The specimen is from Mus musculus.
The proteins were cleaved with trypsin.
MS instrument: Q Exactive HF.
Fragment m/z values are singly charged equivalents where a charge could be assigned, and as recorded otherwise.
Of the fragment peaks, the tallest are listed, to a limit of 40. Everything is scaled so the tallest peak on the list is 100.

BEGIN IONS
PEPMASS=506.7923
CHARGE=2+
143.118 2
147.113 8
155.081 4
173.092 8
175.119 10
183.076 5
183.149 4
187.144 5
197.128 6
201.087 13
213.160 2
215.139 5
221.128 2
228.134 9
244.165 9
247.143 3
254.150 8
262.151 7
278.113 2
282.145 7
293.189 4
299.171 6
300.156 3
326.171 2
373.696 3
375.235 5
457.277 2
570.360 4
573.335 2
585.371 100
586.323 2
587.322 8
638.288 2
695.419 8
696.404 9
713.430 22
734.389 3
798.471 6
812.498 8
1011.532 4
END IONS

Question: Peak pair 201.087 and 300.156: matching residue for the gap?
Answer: The residue mass of valine (V) is 99.068, which matches the gap of 99.069.

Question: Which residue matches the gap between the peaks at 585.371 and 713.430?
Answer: The peaks are 128.059 apart, matching glutamine (Q) with residue mass 128.059.

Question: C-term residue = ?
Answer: Arginine, R.

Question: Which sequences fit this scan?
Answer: EAVQPLLSR
How sure: near certain, 99%

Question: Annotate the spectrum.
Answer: y5 (585.371), y6 (713.430), b2 (201.087), y1 (175.119), y6-NH3 (696.404), int VQ (228.134), y6-H2O (695.419), y7 (812.498), a2 (173.092), y2 (262.151), b3-H2O (282.145), int AVQ (299.171), b2-H2O (183.076), y3 (375.235), y5++ (293.189), b3 (300.156)

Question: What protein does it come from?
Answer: Cap-specific mRNA (nucleoside-2'-O-)-methyltransferase 2 (Cmtr2, Q8BWQ4), residues 324 to 332.

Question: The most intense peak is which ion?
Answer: m/z 585.371 corresponds to y5, i.e. the last 5 residues (PLLSR), charge 1+.

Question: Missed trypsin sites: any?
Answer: None.